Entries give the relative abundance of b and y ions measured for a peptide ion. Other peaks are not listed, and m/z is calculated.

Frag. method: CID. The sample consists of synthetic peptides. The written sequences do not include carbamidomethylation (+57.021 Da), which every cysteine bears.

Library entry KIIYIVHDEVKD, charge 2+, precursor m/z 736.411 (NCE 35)
[
242.186   0.05 = b2
262.140   0.18 = y2
355.270   0.12 = b3
361.208   0.16 = y3
421.206   0.02 = y7++
434.276   0.03 = b7++
477.748   0.01 = y8++
490.251   0.17 = y4
491.790   0.06 = b8++
518.334   0.13 = b4
556.311   0.10 = b9++
559.280   0.08 = y9++
605.278   0.49 = y5
605.845   0.49 = b10++
615.822   0.25 = y10++
631.418   0.32 = b5
669.893   1.00 = b11++
672.364   0.42 = y11++
730.486   0.08 = b6
742.337   0.10 = y6
841.405   0.47 = y7
867.545   0.21 = b7
954.489   0.27 = y8
982.572   0.35 = b8
1111.615   0.44 = b9
1117.552   0.40 = y9
1210.683   0.75 = b10
1230.636   0.43 = y10
1338.778   0.01 = b11
1343.721   0.12 = y11
]

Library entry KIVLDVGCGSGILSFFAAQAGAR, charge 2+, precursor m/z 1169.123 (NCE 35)
[
341.255   0.01 = b3
374.215   0.06 = y4
454.339   0.06 = b4
502.273   0.10 = y5
569.366   0.26 = b5
573.310   0.17 = y6
600.326   0.01 = b12++
626.346   0.02 = y12++
644.347   0.29 = y7
668.434   0.18 = b6
698.373   0.01 = y14++
700.384   0.01 = b14++
725.456   0.08 = b7
791.416   0.41 = y8
806.899   0.02 = y16++
835.409   0.03 = y17++
847.453   0.03 = b16++
882.971   0.03 = b17++
885.486   0.12 = b8
918.490   0.04 = b18++
938.484   0.33 = y9
942.457   0.06 = y19++
942.508   0.06 = b9
982.519   0.03 = b19++
998.999   0.03 = y20++
1025.516   0.94 = y10
1029.540   0.23 = b10
1046.548   0.05 = b21++
1048.533   0.07 = y21++
1082.067   0.06 = b22++
1086.561   0.12 = b11
1138.600   0.93 = y11
1199.645   0.29 = b12
1251.684   0.21 = y12
1308.706   0.43 = y13
1312.729   0.33 = b13
1395.738   0.22 = y14
1399.761   0.11 = b14
1452.759   0.48 = y15
1546.830   0.15 = b15
1612.790   0.31 = y16
1669.812   1.00 = y17
1693.898   0.16 = b16
1764.935   0.11 = b17
1768.880   0.70 = y18
1835.972   0.09 = b18
1883.907   0.24 = y19
1964.031   0.07 = b19
1996.991   0.13 = y20
]

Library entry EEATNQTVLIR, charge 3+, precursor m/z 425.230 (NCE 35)
[
144.605   0.01 = y2++
175.119   0.84 = y1
201.147   0.44 = y3++
259.092   0.07 = b2
288.203   1.00 = y2
301.205   0.01 = y5++
330.130   0.77 = b3
431.177   0.01 = b4
500.355   0.10 = y4
508.298   0.02 = y9++
545.220   0.04 = b5
572.820   0.03 = y10++
601.403   0.01 = y5
673.279   0.01 = b6
729.462   0.42 = y6
873.395   0.02 = b8
986.479   0.01 = b9
]

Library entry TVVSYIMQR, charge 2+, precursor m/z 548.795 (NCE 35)
[
175.119   0.08 = y1
201.123   0.32 = b2
274.155   0.01 = y4++
300.192   0.15 = b3
303.178   0.13 = y2
355.686   0.01 = y5++
387.224   0.07 = b4
399.202   0.03 = y6++
434.218   0.28 = y3
448.737   0.43 = y7++
498.271   0.03 = y8++
547.302   0.01 = y4
550.287   0.01 = b5
663.371   0.12 = b6
710.365   0.22 = y5
794.412   0.05 = b7
797.397   0.55 = y6
896.466   1.00 = y7
922.470   0.05 = b8
995.534   0.01 = y8
]

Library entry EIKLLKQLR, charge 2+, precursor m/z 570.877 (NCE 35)
[
175.119   0.07 = y1
243.134   0.06 = b2
288.203   0.08 = y2
299.202   0.01 = b5++
329.224   0.01 = y5++
363.250   0.01 = b6++
371.229   0.08 = b3
385.766   0.07 = y6++
416.262   0.36 = y3
427.279   0.01 = b7++
449.813   1.00 = y7++
484.313   0.21 = b4
506.355   0.93 = y8++
544.357   0.69 = y4
597.397   0.11 = b5
657.441   0.95 = y5
725.492   0.12 = b6
770.525   0.83 = y6
853.551   0.03 = b7
898.620   0.58 = y7
966.635   0.08 = b8
1011.704   0.02 = y8
]

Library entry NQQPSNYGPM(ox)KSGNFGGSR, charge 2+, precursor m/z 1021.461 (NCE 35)
[
319.172   0.02 = y3
371.167   0.11 = b3
376.194   0.04 = y4
468.220   0.01 = b4
523.262   0.09 = y5
528.748   0.01 = y10++
555.252   0.02 = b5
577.275   0.01 = y11++
605.785   0.01 = y12++
631.285   0.01 = b11++
637.305   0.05 = y6
669.295   0.03 = b6
687.317   0.03 = y13++
694.327   0.25 = y7
703.312   0.01 = b13++
744.338   0.03 = y14++
760.333   0.01 = b14++
781.359   0.54 = y8
787.854   0.03 = y15++
832.358   0.12 = b7
833.868   0.01 = b15++
836.381   1.00 = y16++
889.380   0.04 = b8
900.410   0.11 = y17++
909.454   0.13 = y9
964.439   0.10 = y18++
986.433   0.04 = b9
1056.489   0.02 = y10
1133.468   0.01 = b10
1153.542   0.18 = y11
1210.563   0.52 = y12
1261.563   0.06 = b11
1348.595   0.04 = b12
1373.627   0.20 = y13
1405.616   0.02 = b13
1487.670   0.05 = y14
1519.659   0.03 = b14
1574.702   0.05 = y15
1666.728   0.01 = b15
1671.754   0.47 = y16
1723.749   0.01 = b16
1780.771   0.01 = b17
1799.813   0.02 = y17
1867.803   0.02 = b18
]

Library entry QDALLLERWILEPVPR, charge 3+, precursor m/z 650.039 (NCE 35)
[
186.124   0.01 = y3++
234.650   0.04 = y4++
244.093   0.04 = b2
272.172   0.07 = y2
299.171   0.01 = y5++
315.130   0.07 = b3
355.713   0.06 = y6++
371.240   0.02 = y3
412.255   0.05 = y7++
428.214   0.06 = b4
468.293   1.00 = y4
470.267   0.05 = b8++
505.295   0.02 = y8++
541.298   0.07 = b5
563.306   0.27 = b9++
583.346   0.23 = y9++
597.336   0.54 = y5
619.848   0.38 = b10++
647.867   0.03 = y10++
654.382   0.01 = b6
676.390   0.17 = b11++
704.409   0.71 = y11++
710.420   0.92 = y6
740.912   0.33 = b12++
760.951   0.75 = y12++
783.425   0.02 = b7
789.438   0.01 = b13++
817.493   0.26 = y13++
823.504   0.09 = y7
838.972   0.02 = b14++
910.525   0.07 = y15++
939.526   0.03 = b8
1009.583   0.03 = y8
1125.605   0.05 = b9
1165.684   0.01 = y9
1238.689   0.04 = b10
1351.773   0.01 = b11
1480.816   0.01 = b12
]

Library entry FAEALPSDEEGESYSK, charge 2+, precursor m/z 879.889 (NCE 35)
[
348.155   0.03 = b3
397.208   0.01 = y3
419.193   0.06 = b4
484.240   0.02 = y4
532.277   0.19 = b5
613.283   0.01 = y5
614.254   0.02 = y11++
629.329   0.01 = b6
670.304   0.03 = y6
670.796   0.03 = y12++
706.315   0.01 = y13++
716.361   0.01 = b7
770.836   0.03 = y14++
799.347   0.01 = y7
806.355   0.01 = y15++
831.388   0.01 = b8
928.389   0.02 = y8
960.431   0.01 = b9
1043.416   0.01 = y9
1089.474   0.01 = b10
1130.448   0.02 = y10
1146.495   0.01 = b11
1227.501   1.00 = y11
1275.538   0.02 = b12
1340.585   0.06 = y12
1362.570   0.01 = b13
1411.622   0.02 = y13
1525.633   0.01 = b14
1540.665   0.01 = y14
1612.665   0.01 = b15
]

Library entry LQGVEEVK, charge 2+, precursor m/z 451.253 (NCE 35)
[
147.113   0.01 = y1
242.150   0.28 = b2
246.181   0.07 = y2
299.171   0.02 = b3
302.171   0.01 = y5++
330.682   0.01 = y6++
375.224   0.02 = y3
394.711   0.09 = y7++
398.240   0.02 = b4
504.266   0.06 = y4
527.282   0.01 = b5
603.335   0.03 = y5
656.325   0.04 = b6
660.356   1.00 = y6
755.393   0.02 = b7
788.415   0.04 = y7
]

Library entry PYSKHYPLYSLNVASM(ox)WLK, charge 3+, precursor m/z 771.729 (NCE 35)
[
260.197   0.03 = y2
261.123   0.03 = b2
297.159   0.01 = y4++
307.158   0.01 = b5++
348.155   0.03 = b3
376.194   0.04 = y6++
388.690   0.01 = b6++
437.216   0.01 = b7++
446.276   0.06 = y3
476.250   0.08 = b4
482.750   0.05 = y8++
493.758   0.11 = b8++
539.292   0.02 = y9++
593.312   0.11 = y4
613.309   0.05 = b5
618.806   0.06 = b10++
664.339   0.05 = y11++
675.348   0.48 = b11++
680.344   0.29 = y5
732.370   0.37 = b12++
751.381   1.00 = y6
776.373   0.04 = b6
781.904   0.27 = b13++
850.449   0.18 = y7
873.425   0.04 = b7
919.469   0.08 = y15++
964.492   0.46 = y8
983.516   0.02 = y16++
986.509   0.10 = b8
1027.496   0.22 = b17++
1077.576   0.08 = y9
1149.573   0.06 = b9
1164.608   0.10 = y10
1236.605   0.01 = b10
1327.672   0.04 = y11
1349.689   0.01 = b11
1440.755   0.01 = y12
]